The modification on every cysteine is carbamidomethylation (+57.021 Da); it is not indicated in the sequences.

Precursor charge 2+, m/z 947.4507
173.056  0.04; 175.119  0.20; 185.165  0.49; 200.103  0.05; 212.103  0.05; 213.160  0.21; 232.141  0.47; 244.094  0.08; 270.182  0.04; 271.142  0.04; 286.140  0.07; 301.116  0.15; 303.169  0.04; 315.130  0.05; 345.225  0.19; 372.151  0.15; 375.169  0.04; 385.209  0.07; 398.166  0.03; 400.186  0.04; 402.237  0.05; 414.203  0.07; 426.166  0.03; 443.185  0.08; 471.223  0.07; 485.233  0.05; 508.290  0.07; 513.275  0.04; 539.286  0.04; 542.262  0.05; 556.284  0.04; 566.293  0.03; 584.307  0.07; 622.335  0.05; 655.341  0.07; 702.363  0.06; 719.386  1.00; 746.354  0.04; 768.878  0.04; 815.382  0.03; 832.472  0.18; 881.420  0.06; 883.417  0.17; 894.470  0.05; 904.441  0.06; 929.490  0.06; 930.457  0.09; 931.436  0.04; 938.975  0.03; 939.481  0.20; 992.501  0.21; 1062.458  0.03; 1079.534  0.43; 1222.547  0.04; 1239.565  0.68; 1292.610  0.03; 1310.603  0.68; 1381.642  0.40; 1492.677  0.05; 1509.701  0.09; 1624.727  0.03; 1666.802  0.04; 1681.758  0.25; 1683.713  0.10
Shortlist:
- VIGDQAACSCLPNYIGR, probability 0.99
Modified residues: only the fixed ones
Molecular formula: C79H128N24O26S2
Theoretical neutral mass: 1892.8873 Da
Precursor error: -0.2 ppm
Explained intensity: 81%
Bond coverage: 15 of 16
Measured neutral mass: 1892.887 Da
Order not shown by the fragments: V1-I2
Peak identities: 173.056 (internal-GD), 175.119 (y1), 185.165 (a2), 200.103 (internal-QA), 212.103 (internal-PN), 213.160 (b2), 232.141 (y2), 244.094 (internal-DQ), 270.182 (b3), 271.142 (internal-QAA), 286.140 (internal-IGD), 301.116 (internal-GDQ), 315.130 (internal-DQA), 345.225 (y3), 372.151 (internal-GDQA), 375.169 (internal-PNY), 385.209 (b4), 414.203 (internal-IGDQ), 508.290 (y4), 566.293 (b6-H2O), 584.307 (b6), 622.335 (y5), 655.341 (b7), 702.363 (y6-NH3), 719.386 (y6), 746.354 (y13-H2O(2+)), 815.382 (b8), 832.472 (y7), 992.501 (y8), 1079.534 (y9), 1222.547 (y10-NH3), 1239.565 (y10), 1310.603 (y11), 1381.642 (y12), 1492.677 (y13-NH3), 1509.701 (y13), 1624.727 (y14), 1681.758 (y15)

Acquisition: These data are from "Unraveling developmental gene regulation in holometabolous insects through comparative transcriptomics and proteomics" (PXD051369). Sampled organism(s): Bombyx mori. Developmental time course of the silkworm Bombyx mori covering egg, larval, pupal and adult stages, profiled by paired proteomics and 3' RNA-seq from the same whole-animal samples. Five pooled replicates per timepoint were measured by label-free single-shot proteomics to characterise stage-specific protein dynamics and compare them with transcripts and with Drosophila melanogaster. Recorded for this sample: material: whole animal; time: pupa, day 3 post-pupation; stage: pupa. Digestion was done with trypsin. The peptide ions were fragmented by HCD; the mass spectrometer was Orbitrap Exploris 480.